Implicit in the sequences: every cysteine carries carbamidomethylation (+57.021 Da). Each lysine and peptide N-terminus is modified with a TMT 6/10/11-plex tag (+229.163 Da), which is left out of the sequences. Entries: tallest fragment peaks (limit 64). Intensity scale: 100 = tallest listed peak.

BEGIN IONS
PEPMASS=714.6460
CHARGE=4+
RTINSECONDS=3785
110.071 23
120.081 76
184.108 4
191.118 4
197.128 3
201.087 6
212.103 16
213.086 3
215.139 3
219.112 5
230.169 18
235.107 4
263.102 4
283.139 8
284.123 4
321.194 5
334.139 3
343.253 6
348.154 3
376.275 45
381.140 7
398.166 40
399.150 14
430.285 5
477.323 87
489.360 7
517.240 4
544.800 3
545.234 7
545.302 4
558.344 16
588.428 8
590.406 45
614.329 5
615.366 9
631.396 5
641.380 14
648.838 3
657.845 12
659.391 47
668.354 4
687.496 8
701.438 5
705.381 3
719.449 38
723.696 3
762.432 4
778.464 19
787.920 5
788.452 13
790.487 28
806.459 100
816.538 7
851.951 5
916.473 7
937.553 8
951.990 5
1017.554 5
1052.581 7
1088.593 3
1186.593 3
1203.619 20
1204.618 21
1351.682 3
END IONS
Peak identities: 376.275 y1 +K, 489.360 y2 +L, 588.428 y3 +V, 687.496 y4 +V, 816.538 y5 +E, 705.381 y17^3, 614.329 b9^2, 657.845 b10^2 +S, 787.920 b12^2 +LF, 851.951 b13^2 +Q, 916.473 b14^2 +E, 951.990 b15^2 +A, 723.696 b17^3 +HE, 648.838 b10-H2O^2, 110.071 imm. H, 120.081 imm. F, 230.169 intact tag
Likeliest peptide: QRVEAEVGESLFQEAHEVVLK (prob. 99%)
Mods: only the fixed ones
Precursor error: -1.6 ppm
Explained intensity: 26%
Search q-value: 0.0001
Protein match: Glutathione S-transferase theta-3 (Gstt3, Q99L20)
Location: 196-216
Species: Mus musculus
Neutral mass: 2854.555 Da
Residues the ladder does not order: Q1-E4, A5-E9, L11-F12
Looks chimeric with: LSQTFPNADFAEITK (3+, m/z 714.06): 430.285 b2, 477.323 y2, 558.344 b3, 590.406 y3, 659.391 b4, 719.449 y4, 790.487 y5, 806.459 b5, 937.553 y6, 1017.554 b7, 1052.581 y7, 1088.593 b8, 1203.619 b9

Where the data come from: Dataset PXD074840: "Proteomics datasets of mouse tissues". Sample origin: Mus musculus. Conditions of this sample: strain: C57BL/6N; sex: male and female mixed in TMT set. The proteins underwent trypsin digestion. Data were collected with HCD fragmentation on Orbitrap Exploris 240.